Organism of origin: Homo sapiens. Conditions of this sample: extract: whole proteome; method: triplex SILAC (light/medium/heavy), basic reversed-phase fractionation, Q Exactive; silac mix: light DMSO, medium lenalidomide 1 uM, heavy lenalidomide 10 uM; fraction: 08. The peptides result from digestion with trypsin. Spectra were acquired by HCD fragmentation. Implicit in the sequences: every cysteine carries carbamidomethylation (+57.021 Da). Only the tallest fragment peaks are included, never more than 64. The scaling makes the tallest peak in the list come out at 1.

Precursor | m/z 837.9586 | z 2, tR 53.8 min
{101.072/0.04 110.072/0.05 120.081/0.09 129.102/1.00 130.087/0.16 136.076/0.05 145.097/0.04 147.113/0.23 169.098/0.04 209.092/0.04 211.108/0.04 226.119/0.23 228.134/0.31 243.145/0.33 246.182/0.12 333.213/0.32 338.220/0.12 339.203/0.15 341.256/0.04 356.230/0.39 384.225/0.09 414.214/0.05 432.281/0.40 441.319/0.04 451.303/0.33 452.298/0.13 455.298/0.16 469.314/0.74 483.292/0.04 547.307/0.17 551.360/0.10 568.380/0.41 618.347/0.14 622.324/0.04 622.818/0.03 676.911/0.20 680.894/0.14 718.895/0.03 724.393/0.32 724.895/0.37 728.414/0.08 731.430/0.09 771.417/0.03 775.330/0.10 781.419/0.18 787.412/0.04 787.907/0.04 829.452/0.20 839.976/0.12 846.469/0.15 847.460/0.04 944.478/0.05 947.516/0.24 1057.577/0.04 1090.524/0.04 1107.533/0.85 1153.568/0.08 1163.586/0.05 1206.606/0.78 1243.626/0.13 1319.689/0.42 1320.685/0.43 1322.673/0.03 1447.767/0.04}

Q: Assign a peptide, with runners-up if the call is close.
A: INKLVCTDIADVSVK (99%)

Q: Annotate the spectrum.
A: y1-H2O 129.102; y1-NH3 130.087; y1 147.113; b2-NH3 211.108; b2 228.134; internal-NK 243.145; y2 246.182; y3 333.213; b3-H2O 338.220; b3-NH3 339.203; internal-KLV 341.256; b3 356.230; y4 432.281; a4 441.319; b4-H2O 451.303; internal-NKLV 455.298; b4 469.314; y5 547.307; b5-NH3 551.360; b5 568.380; y6 618.347; b11++ 622.324; y13++ 724.393; y13++ 13C 724.895; b6 728.414; y7 731.430; y14++ 781.419; b7 829.452; y8 846.469; b8 944.478; y9 947.516; b9 1057.577; y10-NH3 1090.524; y10 1107.533; y11 1206.606; b11 1243.626; y12 1319.689; y12 13C 1320.685; y13 1447.767

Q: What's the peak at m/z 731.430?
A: The ion observed at m/z 731.430 is y7. It represents the last 7 residues (IADVSVK), charge 1+.

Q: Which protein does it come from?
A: mRNA cap guanine-N(7) methyltransferase (RNMT, O43148), residues 220 to 234.

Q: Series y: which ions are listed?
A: y1, y2, y3, y4, y5, y6, y7, y8, y9, y10, y11, y12, y13 and y14.